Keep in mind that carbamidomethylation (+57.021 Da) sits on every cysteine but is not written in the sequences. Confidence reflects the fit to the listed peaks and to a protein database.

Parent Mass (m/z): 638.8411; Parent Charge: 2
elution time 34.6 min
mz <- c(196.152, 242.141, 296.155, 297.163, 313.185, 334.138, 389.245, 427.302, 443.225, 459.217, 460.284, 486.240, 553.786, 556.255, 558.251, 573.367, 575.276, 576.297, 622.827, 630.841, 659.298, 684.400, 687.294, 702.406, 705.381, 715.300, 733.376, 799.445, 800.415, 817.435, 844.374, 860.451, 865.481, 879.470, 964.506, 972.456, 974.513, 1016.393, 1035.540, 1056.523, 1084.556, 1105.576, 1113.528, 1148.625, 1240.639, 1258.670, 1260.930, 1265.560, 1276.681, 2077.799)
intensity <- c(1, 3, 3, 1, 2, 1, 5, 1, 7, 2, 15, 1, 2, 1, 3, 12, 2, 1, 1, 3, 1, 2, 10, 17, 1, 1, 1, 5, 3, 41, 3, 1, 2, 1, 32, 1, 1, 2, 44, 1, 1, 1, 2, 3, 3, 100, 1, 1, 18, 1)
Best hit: QLAFDELATLR
Confidence: near certain, 99%
PTMs: none | Molecular formula: C57H93N15O18 | Monoisotopic mass: 1275.6823 Da | Error: -11.5 ppm | Explained intensity: 60% | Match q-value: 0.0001 | Protein: leucine--tRNA ligase (PDIGIT_LOCUS1288, A0A9W4U507) | Protein positions: 1087-1097 | Species: Periconia digitata | Observed mass: 1275.668 Da | Order not fixed by the main ion series: T9-R11
Identified fragments:
mz,ion
389.245,y3
460.284,y4
573.367,y5
702.406,y6
817.435,y7
964.506,y8
1035.540,y9
1148.625,y10
313.185,b3
575.276,b5
684.400,y6-H2O
800.415,y7-NH3
296.155,b3-NH3
443.225,b4-NH3
558.251,b5-NH3
687.294,b6-NH3
972.456,b9-NH3
1084.556,b10-H2O
1276.681,p
334.138,int. AFD

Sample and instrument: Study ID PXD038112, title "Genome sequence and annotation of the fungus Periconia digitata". The sample is from Periconia digitata. Conditions of this sample: strain: Y3 (CNCM I-4278); material: mycelium. Digested with trypsin. Mass spectrometer used: timsTOF Pro.